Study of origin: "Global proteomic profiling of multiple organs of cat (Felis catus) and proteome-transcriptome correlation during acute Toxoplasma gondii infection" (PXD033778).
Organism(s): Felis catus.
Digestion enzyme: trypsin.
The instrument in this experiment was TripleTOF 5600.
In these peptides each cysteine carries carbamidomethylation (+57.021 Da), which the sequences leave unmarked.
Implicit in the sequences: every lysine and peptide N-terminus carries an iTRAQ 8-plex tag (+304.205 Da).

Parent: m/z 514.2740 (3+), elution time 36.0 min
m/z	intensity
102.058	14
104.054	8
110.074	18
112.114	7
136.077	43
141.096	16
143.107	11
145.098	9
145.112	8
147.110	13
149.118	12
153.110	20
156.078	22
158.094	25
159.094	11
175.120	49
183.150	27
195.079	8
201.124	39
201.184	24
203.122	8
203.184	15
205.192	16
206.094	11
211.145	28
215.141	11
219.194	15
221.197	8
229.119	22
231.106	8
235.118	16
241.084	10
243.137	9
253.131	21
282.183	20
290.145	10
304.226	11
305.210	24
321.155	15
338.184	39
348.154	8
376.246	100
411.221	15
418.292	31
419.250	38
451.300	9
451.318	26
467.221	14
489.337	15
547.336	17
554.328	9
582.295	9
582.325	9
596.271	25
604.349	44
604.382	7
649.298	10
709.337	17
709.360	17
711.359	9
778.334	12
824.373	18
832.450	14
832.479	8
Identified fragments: 136.08: Imm-Y; 158.09: y1-NH3; 175.12: y1; 321.16: y2-NH3; 338.18: y2; 376.25: b1; 467.22: y3; 489.34: b2; 596.27: y4; 604.35: b3; 709.36: y5; 824.37: y6; 832.48: b5
Proposed peptides:
* AIDLDLEEYR	confident, 99%
Mods: only the fixed ones
Calculated mass: 1539.8087 Da
Precursor mass error: -5.6 ppm
Intensity explained: 35%
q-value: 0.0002
From protein: Peptidase M20 dimerisation domain-containing protein (CNDP1, A0ABI7X553)
Precursor neutral mass: 1539.800 Da
Stretches of unproven order: none